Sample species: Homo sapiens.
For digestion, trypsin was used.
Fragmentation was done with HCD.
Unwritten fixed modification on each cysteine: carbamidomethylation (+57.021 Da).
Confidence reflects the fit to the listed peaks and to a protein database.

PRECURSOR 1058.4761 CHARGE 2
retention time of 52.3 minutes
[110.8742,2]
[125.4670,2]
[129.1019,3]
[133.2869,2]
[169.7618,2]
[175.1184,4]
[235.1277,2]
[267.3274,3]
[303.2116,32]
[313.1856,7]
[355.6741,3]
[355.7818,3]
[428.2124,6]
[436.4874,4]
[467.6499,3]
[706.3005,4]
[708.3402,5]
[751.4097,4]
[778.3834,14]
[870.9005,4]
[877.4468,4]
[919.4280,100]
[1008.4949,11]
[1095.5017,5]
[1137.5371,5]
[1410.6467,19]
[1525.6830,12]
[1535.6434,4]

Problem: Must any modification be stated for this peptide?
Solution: No modification to report.

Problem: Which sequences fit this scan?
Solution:
- YDPSKDSWEMVASMADKR - confident

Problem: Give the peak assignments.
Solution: y1 175.12; y2 303.21; int(PSK) 313.19; int(DPSK) 428.21; b6 706.30; y7 778.38; y15(2+) 870.90; y8 877.45; y16(2+) 919.43; y9 1008.49; y10 1137.54; y12 1410.65; y13 1525.68

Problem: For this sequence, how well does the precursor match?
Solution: The computed m/z is 1058.4773; the error is therefore -1.2 ppm.

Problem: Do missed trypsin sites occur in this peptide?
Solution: Missed cleavage count: 2; located after K5 and K17.

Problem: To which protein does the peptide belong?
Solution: Kelch-like protein 28 (KLHL28, Q9NXS3), residues 452 to 469.

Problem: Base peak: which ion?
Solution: The ion observed at m/z 919.4280 is y16(2+). It represents the last 16 residues (PSKDSWEMVASMADKR), charge 2+.